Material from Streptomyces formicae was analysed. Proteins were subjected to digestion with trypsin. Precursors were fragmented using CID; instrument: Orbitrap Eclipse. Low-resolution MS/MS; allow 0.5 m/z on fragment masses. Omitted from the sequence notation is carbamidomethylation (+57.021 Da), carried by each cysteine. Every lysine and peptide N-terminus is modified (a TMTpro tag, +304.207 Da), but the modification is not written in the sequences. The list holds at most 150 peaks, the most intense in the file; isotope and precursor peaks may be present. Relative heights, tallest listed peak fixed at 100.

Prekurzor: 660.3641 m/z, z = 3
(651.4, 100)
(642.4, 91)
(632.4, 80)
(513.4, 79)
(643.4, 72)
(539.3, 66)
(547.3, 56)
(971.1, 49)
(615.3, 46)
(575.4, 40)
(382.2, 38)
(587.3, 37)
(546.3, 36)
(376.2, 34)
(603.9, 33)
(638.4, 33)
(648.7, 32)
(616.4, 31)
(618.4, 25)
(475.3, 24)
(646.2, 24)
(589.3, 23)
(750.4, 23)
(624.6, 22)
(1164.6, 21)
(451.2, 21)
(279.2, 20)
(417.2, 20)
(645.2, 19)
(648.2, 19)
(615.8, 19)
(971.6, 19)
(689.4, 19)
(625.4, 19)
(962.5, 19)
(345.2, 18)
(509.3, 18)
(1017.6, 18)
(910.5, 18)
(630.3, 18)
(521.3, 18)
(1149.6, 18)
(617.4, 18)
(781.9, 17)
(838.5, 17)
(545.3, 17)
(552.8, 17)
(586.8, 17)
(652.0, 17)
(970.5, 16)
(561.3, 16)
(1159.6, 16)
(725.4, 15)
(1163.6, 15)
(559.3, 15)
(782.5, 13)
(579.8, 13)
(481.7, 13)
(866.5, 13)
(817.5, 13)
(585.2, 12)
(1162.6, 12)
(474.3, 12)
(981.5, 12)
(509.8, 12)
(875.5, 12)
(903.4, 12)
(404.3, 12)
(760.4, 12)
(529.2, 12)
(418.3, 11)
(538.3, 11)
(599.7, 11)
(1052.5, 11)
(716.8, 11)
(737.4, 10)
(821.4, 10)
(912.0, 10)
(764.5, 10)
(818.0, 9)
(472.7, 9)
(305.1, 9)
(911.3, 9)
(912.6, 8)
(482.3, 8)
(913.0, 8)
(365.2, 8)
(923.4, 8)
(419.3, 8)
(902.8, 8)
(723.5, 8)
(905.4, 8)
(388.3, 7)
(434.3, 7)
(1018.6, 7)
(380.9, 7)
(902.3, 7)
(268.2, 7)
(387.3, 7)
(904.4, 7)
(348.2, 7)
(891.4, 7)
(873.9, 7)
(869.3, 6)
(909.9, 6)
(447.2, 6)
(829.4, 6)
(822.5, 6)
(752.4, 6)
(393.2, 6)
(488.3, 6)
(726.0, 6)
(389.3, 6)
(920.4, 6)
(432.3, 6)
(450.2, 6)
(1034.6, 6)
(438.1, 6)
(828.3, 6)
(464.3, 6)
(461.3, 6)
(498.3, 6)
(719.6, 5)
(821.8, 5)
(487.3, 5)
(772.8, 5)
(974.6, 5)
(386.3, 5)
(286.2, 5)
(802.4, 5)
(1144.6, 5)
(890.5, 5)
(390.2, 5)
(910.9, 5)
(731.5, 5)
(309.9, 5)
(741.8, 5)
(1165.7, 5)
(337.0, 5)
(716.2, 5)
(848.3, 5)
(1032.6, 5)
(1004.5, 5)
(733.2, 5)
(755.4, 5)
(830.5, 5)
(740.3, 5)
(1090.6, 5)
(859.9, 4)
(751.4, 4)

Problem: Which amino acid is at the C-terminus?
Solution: The residue is arginine (R).

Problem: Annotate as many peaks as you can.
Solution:
y2-H2O 286.2
y3 417.2
b1 434.3
y9^2 509.3
b2 547.3
y10^2 552.8
b9^2 579.8
y5 587.3
b10^2 615.3
b3 618.4
b4 689.4
b12^2 725.4
y6 750.4
y6+i 751.4
b5 760.4
b13^2 781.9
y7 821.4
b14^2 838.5
b6 875.5
y8 920.4
b7 962.5
y9 1017.6
y9+i 1018.6

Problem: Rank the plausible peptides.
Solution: {"ELAAADSPVAYGIIER": 0.99}

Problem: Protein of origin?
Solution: Glucokinase (KY5_6629, A0A291QJF0), residues 226 to 241.